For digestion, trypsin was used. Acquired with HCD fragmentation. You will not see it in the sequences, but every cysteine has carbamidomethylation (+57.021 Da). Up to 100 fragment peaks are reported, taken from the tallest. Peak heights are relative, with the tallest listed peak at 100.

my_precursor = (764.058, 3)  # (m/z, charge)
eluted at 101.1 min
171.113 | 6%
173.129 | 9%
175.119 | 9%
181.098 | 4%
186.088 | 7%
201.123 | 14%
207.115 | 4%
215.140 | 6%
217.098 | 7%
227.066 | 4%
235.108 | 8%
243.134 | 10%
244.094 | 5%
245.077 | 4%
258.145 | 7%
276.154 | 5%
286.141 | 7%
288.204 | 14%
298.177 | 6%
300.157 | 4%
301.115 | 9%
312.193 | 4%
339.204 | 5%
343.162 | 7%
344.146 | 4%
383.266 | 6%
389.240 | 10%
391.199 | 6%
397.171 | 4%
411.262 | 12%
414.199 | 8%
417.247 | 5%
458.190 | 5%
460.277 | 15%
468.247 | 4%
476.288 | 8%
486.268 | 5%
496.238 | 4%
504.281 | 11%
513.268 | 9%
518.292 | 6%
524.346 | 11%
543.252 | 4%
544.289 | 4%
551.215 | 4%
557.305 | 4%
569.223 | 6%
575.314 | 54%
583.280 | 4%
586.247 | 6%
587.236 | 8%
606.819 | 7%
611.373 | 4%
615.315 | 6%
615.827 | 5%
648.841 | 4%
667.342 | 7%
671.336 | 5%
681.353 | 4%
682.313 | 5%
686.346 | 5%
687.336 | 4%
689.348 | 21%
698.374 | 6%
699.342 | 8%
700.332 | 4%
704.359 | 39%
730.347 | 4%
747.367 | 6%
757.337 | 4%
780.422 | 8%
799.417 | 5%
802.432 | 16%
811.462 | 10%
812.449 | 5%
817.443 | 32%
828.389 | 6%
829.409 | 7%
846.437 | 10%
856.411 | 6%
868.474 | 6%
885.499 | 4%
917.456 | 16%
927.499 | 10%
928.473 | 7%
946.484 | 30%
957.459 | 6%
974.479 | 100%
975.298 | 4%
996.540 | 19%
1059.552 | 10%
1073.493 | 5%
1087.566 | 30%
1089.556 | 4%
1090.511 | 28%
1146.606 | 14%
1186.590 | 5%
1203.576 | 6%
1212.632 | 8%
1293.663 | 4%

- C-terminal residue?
  Lysine (K)

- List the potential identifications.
  1. FSVGIENVEDIIGDLNDALEK - 0.99

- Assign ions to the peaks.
  171.113 = int GI; 207.115 = a2; 215.140 = int IE-CO; 217.098 = b2-H2O; 227.066 = int ED-H2O; 235.108 = b2; 243.134 = int IE; 244.094 = int EN; 245.077 = int ED; 258.145 = y2-H2O; 276.154 = y2; 286.141 = int IGD; 300.157 = int GIE; 301.115 = int NDA; 343.162 = int ENV; 344.146 = int VED; 389.240 = y3; 391.199 = b4; 414.199 = int GIEN; 458.190 = int NVED; 460.277 = y4; 476.288 = a5; 486.268 = b5-H2O; 504.281 = b5; 544.289 = y10²⁺; 615.315 = b6-H2O; 671.336 = y6-H2O; 689.348 = y6; 730.347 = b7-NH3; 747.367 = b7; 802.432 = y7; 829.409 = y15²⁺; 846.437 = b8; 917.456 = y8; 957.459 = b9-H2O; 974.479 = y9; 1073.493 = b10-NH3; 1087.566 = y10; 1090.511 = b10; 1203.576 = b11
Another precursor seems to contribute: IPTVISAEGQFSLELEGTELR (3+, m/z 763.74): 175.119 = y1; 288.204 = y2; 312.193 = b3; 411.262 = b4; 417.247 = y3; 518.292 = y4; 524.346 = b5; 575.314 = y5; 611.373 = b6; 704.359 = y6; 811.462 = b8; 817.443 = y7; 868.474 = b9; 946.484 = y8; 996.540 = b10; 1146.606 = y10; 1293.663 = y11